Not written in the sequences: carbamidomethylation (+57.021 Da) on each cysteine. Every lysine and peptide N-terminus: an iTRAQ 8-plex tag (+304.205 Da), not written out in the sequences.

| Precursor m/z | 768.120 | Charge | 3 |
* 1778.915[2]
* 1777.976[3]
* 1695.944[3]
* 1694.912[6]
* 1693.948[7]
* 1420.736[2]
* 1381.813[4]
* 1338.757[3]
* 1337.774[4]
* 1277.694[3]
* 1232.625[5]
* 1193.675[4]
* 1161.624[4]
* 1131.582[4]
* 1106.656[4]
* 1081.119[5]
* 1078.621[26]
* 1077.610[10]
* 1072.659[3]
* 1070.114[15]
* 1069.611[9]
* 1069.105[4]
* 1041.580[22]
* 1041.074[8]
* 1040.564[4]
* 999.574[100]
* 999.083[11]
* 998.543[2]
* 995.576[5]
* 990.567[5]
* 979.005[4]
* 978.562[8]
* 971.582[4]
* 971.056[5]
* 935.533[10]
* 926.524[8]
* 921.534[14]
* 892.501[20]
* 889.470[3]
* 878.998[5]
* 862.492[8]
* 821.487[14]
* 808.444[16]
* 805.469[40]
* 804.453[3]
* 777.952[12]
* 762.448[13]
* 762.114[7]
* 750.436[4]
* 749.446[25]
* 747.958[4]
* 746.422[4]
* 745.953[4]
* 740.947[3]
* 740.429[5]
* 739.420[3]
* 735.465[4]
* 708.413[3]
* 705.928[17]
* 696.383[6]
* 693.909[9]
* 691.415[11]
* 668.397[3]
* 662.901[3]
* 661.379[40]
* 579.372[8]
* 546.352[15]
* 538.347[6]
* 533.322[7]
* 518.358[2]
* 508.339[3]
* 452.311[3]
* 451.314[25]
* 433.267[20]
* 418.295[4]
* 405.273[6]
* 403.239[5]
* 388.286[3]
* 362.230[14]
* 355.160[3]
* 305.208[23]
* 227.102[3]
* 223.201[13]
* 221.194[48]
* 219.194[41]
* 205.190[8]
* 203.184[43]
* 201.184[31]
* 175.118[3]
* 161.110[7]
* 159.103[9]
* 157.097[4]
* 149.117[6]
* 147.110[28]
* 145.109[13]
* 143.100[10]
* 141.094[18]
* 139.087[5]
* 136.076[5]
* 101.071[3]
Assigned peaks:
| m/z | ion |
|---|---|
| 451.31 | y1 +K |
| 579.37 | y2 +Q |
| 708.41 | y3 +E |
| 805.47 | y4 +P |
| 403.24 | y4²⁺ |
| 892.50 | y5 +S |
| 662.90 | y6²⁺ +K |
| 1381.81 | y7 +G |
| 691.42 | y7²⁺ |
| 747.96 | y8²⁺ +L |
| 821.49 | y9²⁺ +F |
| 879.00 | y10²⁺ +D |
| 935.53 | y11²⁺ +I |
| 971.06 | y12²⁺ +A |
| 362.23 | b1 +G |
| 433.27 | b2 +A |
| 546.35 | b3 +I |
| 661.38 | b4 +D |
| 808.44 | b5 +F |
| 921.53 | b6 +L |
| 978.56 | b7 +G |
| 705.93 | b8²⁺ +K |
| 749.45 | b9²⁺ +S |
| 862.49 | b11²⁺ +PE |
| 926.52 | b12²⁺ +Q |
| 740.43 | b9-H2O²⁺ |
| 405.27 | a2 |
| 518.36 | a3 |
| 762.11 | precursor-H2O³⁺ |
| 762.45 | precursor-NH3³⁺ |
| 355.16 | internal-PEQ |
| 101.07 | immonium Q |
| 305.21 | tag ion |
Peptide call: GAIDFLGKSPEQK, 99%
Elemental formula: C83[13C]21H172N25[15N]3O29
Calculated mass: 2301.3461 Da
Explained intensity: 38%
Cleavages seen: 12 of 12
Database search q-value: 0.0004
Order taken from the database: none

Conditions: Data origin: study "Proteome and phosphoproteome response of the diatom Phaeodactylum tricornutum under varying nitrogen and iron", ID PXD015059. The sample material stems from Phaeodactylum tricornutum. Experimental condition: material: cells. Proteins were subjected to digestion with trypsin. Measurements were performed with LTQ Orbitrap Velos as the instrument.